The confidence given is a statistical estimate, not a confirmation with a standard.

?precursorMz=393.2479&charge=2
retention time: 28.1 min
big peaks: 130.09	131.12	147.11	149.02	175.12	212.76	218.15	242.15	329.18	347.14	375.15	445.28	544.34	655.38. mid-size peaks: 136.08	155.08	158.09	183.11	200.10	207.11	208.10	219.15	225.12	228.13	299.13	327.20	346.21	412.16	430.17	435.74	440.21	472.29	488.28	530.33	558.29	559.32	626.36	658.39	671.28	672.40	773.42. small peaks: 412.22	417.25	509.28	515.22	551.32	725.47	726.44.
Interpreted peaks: y1 147.11 | y2 218.15 | y3 346.21 | y4 445.28 | y5 544.34 | y6 672.40 | b2 242.15 | y1-NH3 130.09 | y3-NH3 329.18 | y6-NH3 655.38 | b2-NH3 225.12 | b5-NH3 551.32 | int. QVV 327.20
Possible peptides:
#1 LQVVQAK 99%
Modifications: none
Chemical formula: C35H64N10O10
Calculated mass: 784.4807 Da
Matched intensity: 41%
Backbone bonds with an ion: 6 of 6
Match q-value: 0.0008
Source protein: KAT8 regulatory NSL complex subunit 1 (Kansl1, Q80TG1)
Position in protein: 305-311
Organism: Mus musculus
Order taken from the database: none

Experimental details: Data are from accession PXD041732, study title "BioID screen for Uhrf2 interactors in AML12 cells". Sampled organism(s): Mus musculus. Sample conditions: strain: AML12; material: hepatocyte cell line cells; genotype: doxycycline-inducible Uhrf2-BioID; treatment: doxycycline + MG-132; dose: doxycycline 10 ug/ml, MG-132 5 uM; medium: DMEM, 10% FBS, 1% penicillin/streptomycin, 50 uM biotin; extract: streptavidin pull-down of biotinylated proteins. Proteolysis: trypsin. Source instrument: Q Exactive HF.